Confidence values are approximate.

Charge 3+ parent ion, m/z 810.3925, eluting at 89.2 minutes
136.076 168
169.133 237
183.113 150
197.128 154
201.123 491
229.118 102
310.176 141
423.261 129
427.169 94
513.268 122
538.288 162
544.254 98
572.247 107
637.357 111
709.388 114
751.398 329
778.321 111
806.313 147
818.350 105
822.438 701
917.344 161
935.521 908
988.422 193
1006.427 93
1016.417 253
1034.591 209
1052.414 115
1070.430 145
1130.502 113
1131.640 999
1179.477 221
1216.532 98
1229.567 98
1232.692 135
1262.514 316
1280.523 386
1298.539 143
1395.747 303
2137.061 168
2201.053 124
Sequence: EVSM(ox)GYDHVYTPVLANVDLYK
P(correct): 99%
Modifications: oxidation on M4; Error: -2.6 ppm; Protein match: Threonine--tRNA ligase (thrS, P67584); Residues: 285-305; Taxon: Staphylococcus aureus; Order not shown by the fragments: E1-V2, S3-V9, Y20-K21
Identified fragments: [(136.076, "imm(Y)"), (169.133, "internal-PV-CO"), (197.128, "internal-PV"), (201.123, "a2"), (229.118, "b2"), (310.176, "y2"), (423.261, "y3"), (538.288, "y4"), (637.357, "y5"), (751.398, "y6"), (822.438, "y7"), (917.344, "b8-H2O"), (935.521, "y8"), (1016.417, "b9-H2O"), (1034.591, "y9"), (1131.640, "y10"), (1179.477, "b10-H2O"), (1232.692, "y11"), (1280.523, "b11-H2O"), (1298.539, "b11"), (1395.747, "y12"), (2137.061, "y19-CH4SO"), (2201.053, "y19")]

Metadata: The biological material was derived from Staphylococcus aureus. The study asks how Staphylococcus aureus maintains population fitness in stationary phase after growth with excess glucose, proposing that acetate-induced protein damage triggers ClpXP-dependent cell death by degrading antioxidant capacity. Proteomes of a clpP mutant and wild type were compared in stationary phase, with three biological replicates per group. Proteins were digested with trypsin. Spectra from Orbitrap Fusion Lumos.